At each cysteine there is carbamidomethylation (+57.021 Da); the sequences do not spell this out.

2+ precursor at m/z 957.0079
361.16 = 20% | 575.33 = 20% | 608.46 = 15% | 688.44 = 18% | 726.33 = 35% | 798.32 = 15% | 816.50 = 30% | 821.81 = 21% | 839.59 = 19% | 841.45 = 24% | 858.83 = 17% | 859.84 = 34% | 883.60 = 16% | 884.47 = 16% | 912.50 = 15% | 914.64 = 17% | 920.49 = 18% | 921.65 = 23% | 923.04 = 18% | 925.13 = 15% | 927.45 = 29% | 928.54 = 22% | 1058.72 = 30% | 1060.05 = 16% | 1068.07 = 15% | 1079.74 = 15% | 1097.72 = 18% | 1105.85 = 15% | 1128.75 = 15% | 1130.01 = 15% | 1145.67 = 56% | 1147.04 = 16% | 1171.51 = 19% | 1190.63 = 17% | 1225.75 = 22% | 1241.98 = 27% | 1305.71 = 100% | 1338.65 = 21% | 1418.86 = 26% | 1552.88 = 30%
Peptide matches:
* FFSLICSLEQIDVTLK (confident, 99%)
Modifications: only the fixed ones
Elemental formula: C88H141N19O26S
Precursor mass error: -0.2 ppm
Cleavages seen: 9 of 15
Observed mass: 1912.001 Da
Order not fixed by the main ion series: F2-L4, L8-E9, D12-V13, T14-K16
Peak labels: y(3) (361.16), y(5) (575.33), b(5) (608.46), y(6) (688.44), y(7) (816.50), y(15)++ (883.60), y(8)-H2O (927.45), y(8)-H2O isotope (928.54), y(9) (1058.72), b(9) (1097.72), y(10) (1145.67), b(10) (1225.75), y(11) (1305.71), b(11) (1338.65), y(12) (1418.86), b(13) (1552.88)

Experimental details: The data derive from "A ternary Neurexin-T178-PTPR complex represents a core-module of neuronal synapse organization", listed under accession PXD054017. The study's record names Mus musculus and Rattus norvegicus. Experimental condition: material: brain membrane fraction; treatment: affinity purification with anti-NRX1-3; method: Orbitrap Elite, CID top10. The digesting enzyme was trypsin. Expect fragment mass errors of up to 0.5 m/z.